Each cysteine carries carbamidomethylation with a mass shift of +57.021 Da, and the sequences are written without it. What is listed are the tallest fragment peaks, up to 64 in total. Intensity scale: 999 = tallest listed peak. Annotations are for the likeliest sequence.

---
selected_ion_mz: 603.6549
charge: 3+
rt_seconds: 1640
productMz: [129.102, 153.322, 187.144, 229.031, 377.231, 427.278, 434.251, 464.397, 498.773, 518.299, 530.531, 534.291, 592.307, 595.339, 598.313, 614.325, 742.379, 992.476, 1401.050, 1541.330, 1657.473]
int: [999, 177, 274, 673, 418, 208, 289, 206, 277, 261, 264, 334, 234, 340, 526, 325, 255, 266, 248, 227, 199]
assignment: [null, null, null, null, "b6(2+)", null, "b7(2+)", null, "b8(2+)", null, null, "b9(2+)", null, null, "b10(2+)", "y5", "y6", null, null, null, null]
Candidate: KLRAFHNEAQVNPER
ID confidence: 90%
Not ruled out: none close
Formula: C78H125N27O23
Calculated monoisotopic mass: 1807.9442 Da
Error: -0.7 ppm
Bonds covered: 5 of 14
Precursor neutral mass: 1807.943 Da

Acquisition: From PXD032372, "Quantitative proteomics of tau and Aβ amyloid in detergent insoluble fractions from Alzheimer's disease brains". Source species: Homo sapiens. Experimental condition: material: frontal cortex; clinical group: Alzheimer's disease. The digesting enzyme was Lys-N. Acquisition details: instrument Orbitrap Eclipse, fragmentation HCD.